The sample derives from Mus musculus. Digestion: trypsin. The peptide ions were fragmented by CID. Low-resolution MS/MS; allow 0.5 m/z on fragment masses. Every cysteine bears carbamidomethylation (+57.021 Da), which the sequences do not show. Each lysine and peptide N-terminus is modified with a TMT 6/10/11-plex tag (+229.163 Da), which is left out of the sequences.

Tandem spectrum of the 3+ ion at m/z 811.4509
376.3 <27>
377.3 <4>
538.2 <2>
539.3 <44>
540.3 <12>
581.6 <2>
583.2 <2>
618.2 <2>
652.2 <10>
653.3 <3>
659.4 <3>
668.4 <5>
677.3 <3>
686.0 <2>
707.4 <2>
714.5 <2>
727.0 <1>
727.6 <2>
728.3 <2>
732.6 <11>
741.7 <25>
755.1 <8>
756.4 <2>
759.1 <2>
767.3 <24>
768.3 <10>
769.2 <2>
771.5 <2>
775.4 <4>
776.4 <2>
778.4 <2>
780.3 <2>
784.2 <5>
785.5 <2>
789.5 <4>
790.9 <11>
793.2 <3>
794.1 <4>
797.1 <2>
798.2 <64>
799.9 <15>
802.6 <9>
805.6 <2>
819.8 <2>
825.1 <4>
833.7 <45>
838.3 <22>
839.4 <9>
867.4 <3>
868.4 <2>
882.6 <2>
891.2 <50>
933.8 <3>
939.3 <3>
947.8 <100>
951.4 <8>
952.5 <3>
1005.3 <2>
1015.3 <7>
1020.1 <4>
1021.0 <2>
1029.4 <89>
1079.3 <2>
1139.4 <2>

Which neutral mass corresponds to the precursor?
With 1.00728 as the proton mass, (m/z − 1.00728) × 3 = 2431.331 Da.

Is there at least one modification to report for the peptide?
No modifications to list.

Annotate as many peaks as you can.
y_1 +K = 376.3, y_2 +Y = 539.3, y_3 +L = 652.2, y_4 +D = 767.3, y_5 +A = 838.3, y_6 +L = 951.4, b_8²⁺ = 583.2, b_10²⁺ +ST = 677.3, b_11²⁺ +Q = 741.7, b_12²⁺ +L = 798.2, b_13²⁺ +A = 833.7, b_14²⁺ +D = 891.2, b_15²⁺ +L = 947.8, b_16²⁺ +Y = 1029.4, b_11-H2O²⁺ or b_11-NH3²⁺ = 732.6, y_1 13C = 377.3, y_2 13C = 540.3, y_3 13C = 653.3, y_4 13C = 768.3, y_5 13C = 839.4, y_6 13C = 952.5

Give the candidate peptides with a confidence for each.
IHNLALNCSTQLADLYK, confident, 99%

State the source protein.
SEC24 homolog D, COPII coat complex component (Sec24d, Q6NXL1), residues 762 to 778.

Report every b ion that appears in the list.
b8, b10, b11, b12, b13, b14, b15 and b16.

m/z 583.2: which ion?
The peak at m/z 583.2 is the ion b_8²⁺, which here means the first 8 residues (IHNLALNC), charge 2+.

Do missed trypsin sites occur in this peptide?
No missed sites.